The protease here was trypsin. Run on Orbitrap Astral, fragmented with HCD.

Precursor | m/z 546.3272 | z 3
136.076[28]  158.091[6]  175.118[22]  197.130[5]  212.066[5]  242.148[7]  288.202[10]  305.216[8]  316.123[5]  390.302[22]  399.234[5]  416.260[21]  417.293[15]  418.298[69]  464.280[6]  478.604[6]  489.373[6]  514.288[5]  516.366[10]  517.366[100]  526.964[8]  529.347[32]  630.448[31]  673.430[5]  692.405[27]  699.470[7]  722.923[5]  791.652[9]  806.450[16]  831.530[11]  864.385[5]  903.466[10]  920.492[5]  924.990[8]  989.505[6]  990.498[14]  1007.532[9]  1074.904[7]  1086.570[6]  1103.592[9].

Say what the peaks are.
136.076 = imm(Y) | 158.091 = y1-NH3 | 175.118 = y1 | 242.148 = int LQ | 288.202 = y2 | 305.216 = tag ion | 316.123 = int SNN | 390.302 = a1 | 399.234 = y3-NH3 | 416.260 = y3 | 418.298 = b1 | 489.373 = a2 | 517.366 = b2 | 529.347 = y4 | 630.448 = b3 | 692.405 = y5 | 699.470 = b4-H2O | 806.450 = y6 | 831.530 = b5 | 903.466 = y7-NH3 | 920.492 = y7 | 989.505 = y8-H2O | 990.498 = y8-NH3 | 1007.532 = y8 | 1103.592 = y9-NH3

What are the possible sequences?
[TMTpro]-IVLSNNYLQIR - 0.99

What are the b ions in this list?
b1, b2, b3 and b5.